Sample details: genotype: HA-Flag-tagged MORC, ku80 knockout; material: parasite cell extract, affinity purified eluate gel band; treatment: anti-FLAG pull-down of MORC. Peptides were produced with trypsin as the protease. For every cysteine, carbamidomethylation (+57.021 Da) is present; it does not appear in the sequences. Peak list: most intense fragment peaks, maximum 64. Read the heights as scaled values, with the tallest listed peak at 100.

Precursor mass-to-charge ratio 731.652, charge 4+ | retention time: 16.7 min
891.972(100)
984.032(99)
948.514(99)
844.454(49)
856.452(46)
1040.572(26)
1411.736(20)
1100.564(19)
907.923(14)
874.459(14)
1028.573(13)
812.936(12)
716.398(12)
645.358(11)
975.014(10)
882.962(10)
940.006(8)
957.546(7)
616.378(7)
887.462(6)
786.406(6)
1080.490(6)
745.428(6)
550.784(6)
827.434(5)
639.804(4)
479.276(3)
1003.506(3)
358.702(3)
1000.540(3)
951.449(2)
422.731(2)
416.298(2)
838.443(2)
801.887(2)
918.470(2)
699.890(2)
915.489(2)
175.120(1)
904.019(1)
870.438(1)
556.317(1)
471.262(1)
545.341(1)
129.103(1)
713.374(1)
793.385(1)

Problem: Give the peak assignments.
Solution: 175.120 is y1 +R, 416.298 is y3 +LK, 545.341 is y4 +E, 616.378 is y5 +A, 745.428 is y6 +E, 874.459 is y7 +E, 1003.506 is y8 +E, 1100.564 is y9 +P, 550.784 is y9^2, 1411.736 is y12 +PLT, 812.936 is y14^2 +GR, 856.452 is y15^2 +S, 891.972 is y16^2 +A, 948.514 is y17^2 +L, 984.032 is y18^2 +A, 1040.572 is y19^2 +L, 645.358 is b7, 716.398 is b8 +A, 358.702 is b8^2, 844.454 is b9 +Q, 422.731 is b9^2, 957.546 is b10 +L, 479.276 is b10^2, 1028.573 is b11 +A, 882.962 is y16-H2O^2, 940.006 is y17-NH3^2, 827.434 is b9-NH3, 904.019 is b19-NH3^2

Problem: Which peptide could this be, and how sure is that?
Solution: KASSLSAAQLALASGRPLTPEEEAELKR (prob. 0.99)